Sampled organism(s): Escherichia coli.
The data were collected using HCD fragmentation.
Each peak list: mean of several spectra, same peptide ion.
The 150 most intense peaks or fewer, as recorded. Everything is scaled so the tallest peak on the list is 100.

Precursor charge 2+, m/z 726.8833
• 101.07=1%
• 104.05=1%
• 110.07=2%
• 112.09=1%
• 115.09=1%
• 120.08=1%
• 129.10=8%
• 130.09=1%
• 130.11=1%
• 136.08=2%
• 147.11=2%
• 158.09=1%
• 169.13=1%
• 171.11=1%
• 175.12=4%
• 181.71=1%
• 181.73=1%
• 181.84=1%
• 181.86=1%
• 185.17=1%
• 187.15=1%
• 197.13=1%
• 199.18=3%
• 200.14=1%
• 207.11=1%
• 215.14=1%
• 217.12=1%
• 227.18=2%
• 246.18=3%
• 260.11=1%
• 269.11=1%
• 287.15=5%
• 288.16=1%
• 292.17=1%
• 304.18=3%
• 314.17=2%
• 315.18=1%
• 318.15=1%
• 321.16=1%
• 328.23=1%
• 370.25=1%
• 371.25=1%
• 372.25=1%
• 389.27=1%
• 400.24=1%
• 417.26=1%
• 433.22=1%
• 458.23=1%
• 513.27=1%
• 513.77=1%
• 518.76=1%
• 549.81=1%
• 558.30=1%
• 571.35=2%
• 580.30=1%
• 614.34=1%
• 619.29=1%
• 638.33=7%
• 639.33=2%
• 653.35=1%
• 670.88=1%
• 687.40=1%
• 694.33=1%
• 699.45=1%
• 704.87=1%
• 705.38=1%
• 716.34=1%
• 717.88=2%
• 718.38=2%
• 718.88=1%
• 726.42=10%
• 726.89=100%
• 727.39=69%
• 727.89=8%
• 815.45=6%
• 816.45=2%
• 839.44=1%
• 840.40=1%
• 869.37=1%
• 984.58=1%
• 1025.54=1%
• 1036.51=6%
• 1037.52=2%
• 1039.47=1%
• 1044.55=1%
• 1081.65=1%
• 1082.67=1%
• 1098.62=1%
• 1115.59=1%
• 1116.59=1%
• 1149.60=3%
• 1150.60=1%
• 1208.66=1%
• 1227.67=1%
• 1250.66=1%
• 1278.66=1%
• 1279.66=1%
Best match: FRIPVSDTQAYR
Est. probability: 99%
Elemental formula: C65H101N19O19 | Share of listed intensity explained: 78% | Backbone bonds with an ion: 8 of 11 | From protein: DNA-cytosine methyltransferase (dcm, P0AED9) | Position in protein: 421-432 | Taxon: Escherichia coli | Residues the ladder does not order: P4-V5, S6-D7, T8-Q9
Fragment assignments:
- precursor^2+, 726.89
- precursor^2+ iso1, 727.39
- precursor^2+ iso2, 727.89
- y5, 638.33
- b7, 815.45
- y9, 1036.51
- b2-NH3, 287.15
- y1, 175.12
- b2, 304.18
- y10, 1149.60
- Imm-Y, 136.08
- y9 iso1, 1037.52
- precursor-NH3^2+, 718.38
- precursor-H2O^2+, 717.88
- b7 iso1, 816.45
- y5 iso1, 639.33
- Imm-F, 120.08
- y10 iso1, 1150.60
- b10, 1115.59
- b11, 1278.66
- b3, 417.26
- y7, 840.40
- y9^2+, 518.76
- y2-NH3, 321.16
- precursor-NH3^2+ iso1, 718.88
- b3-NH3, 400.24
- a11, 1250.66
- b11 iso1, 1279.66
- y1-NH3, 158.09
- b9, 1044.55
- b10 iso1, 1116.59
- a3, 389.27
- Imm-Q, 101.07
- internal-PV-CO, 169.13
- b2-NH3 iso1, 288.16
- b10^2+, 558.30
- y11^2+, 653.35
- Imm-R-NH3, 112.09
- internal-PV, 197.13